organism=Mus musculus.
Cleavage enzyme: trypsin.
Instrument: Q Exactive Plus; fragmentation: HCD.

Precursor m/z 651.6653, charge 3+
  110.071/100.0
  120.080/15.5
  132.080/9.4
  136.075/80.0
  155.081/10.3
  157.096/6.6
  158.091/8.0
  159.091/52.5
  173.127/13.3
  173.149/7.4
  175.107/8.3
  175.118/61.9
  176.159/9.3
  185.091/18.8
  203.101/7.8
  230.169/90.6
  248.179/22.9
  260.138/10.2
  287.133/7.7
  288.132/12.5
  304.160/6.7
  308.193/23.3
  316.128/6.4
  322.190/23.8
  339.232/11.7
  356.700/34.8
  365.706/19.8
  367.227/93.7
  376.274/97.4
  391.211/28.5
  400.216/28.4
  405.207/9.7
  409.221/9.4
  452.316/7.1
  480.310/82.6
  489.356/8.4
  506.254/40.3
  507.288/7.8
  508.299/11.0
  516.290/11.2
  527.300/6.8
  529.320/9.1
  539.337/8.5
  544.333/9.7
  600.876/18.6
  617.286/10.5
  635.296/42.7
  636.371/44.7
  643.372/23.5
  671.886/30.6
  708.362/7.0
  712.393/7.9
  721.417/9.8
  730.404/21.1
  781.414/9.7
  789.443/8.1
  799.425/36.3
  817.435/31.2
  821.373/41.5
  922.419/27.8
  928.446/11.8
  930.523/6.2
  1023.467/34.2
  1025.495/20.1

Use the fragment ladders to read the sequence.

From precursor m/z 651.6653 and charge 3+, the neutral mass comes to 1951.974 Da.

y ions: C-terminus first, starting mass water plus a proton (19.018):
y1 175.118: +156.100 = R
y2 304.160: +129.042 = E
y3 405.207: +101.047 = T
y4 506.254: +101.047 = T
y5 635.296: +129.042 = E
y6 821.373: +186.077 = W
y7 922.419: +101.046 = T
y8 1023.467: +101.048 = T
Last y ion to whole peptide (MH+): 929.51 = a gap that this step does not resolve

b series from the N-terminal end, starting value H+ (1.007):
b1 367.227: +366.220 = H with the terminal +229.16
b2 480.310: +113.083 = L/I
b3 643.372: +163.062 = Y
b4 730.404: +87.032 = S
b5 817.435: +87.031 = S
b6 930.523: +113.088 = L/I

The peptide in the match is (+229.16)-HIYSSITTWETTER, at 1951.984 Da by calculation. Telling L from I takes more than these masses.

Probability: 99%
Fragment ions:
175.118 → y1
304.160 → y2
405.207 → y3
506.254 → y4
635.296 → y5
821.373 → y6
922.419 → y7
1023.467 → y8
367.227 → b1
480.310 → b2
643.372 → b3
322.190 → b3(2+)
730.404 → b4
365.706 → b4(2+)
817.435 → b5
409.221 → b5(2+)
930.523 → b6
516.290 → b7(2+)
158.091 → y1-NH3
287.133 → y2-NH3
617.286 → y5-H2O
712.393 → b4-H2O
356.700 → b4-H2O(2+)
799.425 → b5-H2O
400.216 → b5-H2O(2+)
339.232 → a1
452.316 → a2
789.443 → a5
175.107 → int. TT-CO
185.091 → int. TT-H2O
203.101 → int. TT
260.138 → int. TW-CO
288.132 → int. TW
316.128 → int. WE
110.071 → immonium H
136.075 → immonium Y
159.091 → immonium W
230.169 → cleaved tag